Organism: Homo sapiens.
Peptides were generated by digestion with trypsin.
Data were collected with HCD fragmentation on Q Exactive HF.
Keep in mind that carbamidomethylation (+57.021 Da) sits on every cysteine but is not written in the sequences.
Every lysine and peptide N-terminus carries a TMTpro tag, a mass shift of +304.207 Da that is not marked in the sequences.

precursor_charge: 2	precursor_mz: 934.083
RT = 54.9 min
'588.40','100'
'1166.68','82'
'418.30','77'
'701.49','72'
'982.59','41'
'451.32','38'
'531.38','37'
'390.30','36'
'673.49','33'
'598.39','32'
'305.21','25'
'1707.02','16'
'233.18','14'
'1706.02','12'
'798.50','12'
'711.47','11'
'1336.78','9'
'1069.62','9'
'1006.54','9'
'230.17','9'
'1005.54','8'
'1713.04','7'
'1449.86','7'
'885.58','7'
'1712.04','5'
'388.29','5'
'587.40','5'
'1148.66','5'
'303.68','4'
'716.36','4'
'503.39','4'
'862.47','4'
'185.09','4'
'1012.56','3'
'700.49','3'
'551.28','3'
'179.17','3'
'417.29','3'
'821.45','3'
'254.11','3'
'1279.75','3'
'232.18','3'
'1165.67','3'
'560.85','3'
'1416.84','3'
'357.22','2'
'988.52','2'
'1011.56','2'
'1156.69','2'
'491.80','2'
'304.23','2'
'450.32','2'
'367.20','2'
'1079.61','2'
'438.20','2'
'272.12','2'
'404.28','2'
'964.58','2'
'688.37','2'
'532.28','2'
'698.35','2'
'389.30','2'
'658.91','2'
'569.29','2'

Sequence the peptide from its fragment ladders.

At charge 2+, a precursor m/z of 934.083 gives a neutral mass of 1866.151 Da.

The y series goes from the C-terminus, and its starting value is water plus a proton (19.018):
y1 451.32: +432.30 = K(+304.21)
y2 598.39: +147.07 = F
y3 711.47: +113.08 = L/I
y4 798.50: +87.03 = S
y6 982.59: +184.09 = maybe P + S; order not shown
y7 1069.62: +87.03 = S
y8 1166.68: +97.06 = P
y9 1279.75: +113.07 = L/I
y10 1336.78: +57.03 = G
y11 1449.86: +113.08 = L/I
Step from the last y ion to MH+: 417.30 = L/I with the terminal +304.21

b ladder as read from the N-terminus, with a proton (1.007) as the base:
b1 418.30: +417.29 = L/I with the terminal +304.21
b2 531.38: +113.08 = L/I
b3 588.40: +57.02 = G
b4 701.49: +113.09 = L/I
b6 885.58: +184.09 = maybe P + S; order not shown
b? 1156.69: +271.11 = maybe D + R; order not shown
b? 1416.84: +260.15 = maybe F + L/I; order not shown
What remains between the final b ion and the whole peptide (MH+, less water)? 432.31 = K(+304.21)

Combined: LLGLPS<gap 184.09>SLFK. These steps give only the mass of each gap. L is written for L/I.

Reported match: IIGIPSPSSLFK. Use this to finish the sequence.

Gap 184.09 -> PS (184.085)
Total: 1866.148 Da calculated, 1866.151 Da from the precursor.

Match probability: 0.99
Fragment annotation: 185.09 int. PS, 254.11 int. SPS-H2O, 272.12 int. SPS, 305.21 whole tag, 390.30 a(1), 418.30 b(1), 451.32 y(1), 491.80 y(6) 2+, 503.39 a(2), 531.38 b(2), 532.28 int. PSSLF, 569.29 int. PSPSSL, 588.40 b(3), 598.39 y(2), 673.49 a(4), 701.49 b(4), 711.47 y(3), 798.50 y(4), 885.58 b(6), 964.58 y(6)-H2O, 982.59 y(6), 1069.62 y(7), 1148.66 y(8)-H2O, 1156.69 b(9), 1166.68 y(8), 1279.75 y(9), 1336.78 y(10), 1416.84 b(11), 1449.86 y(11)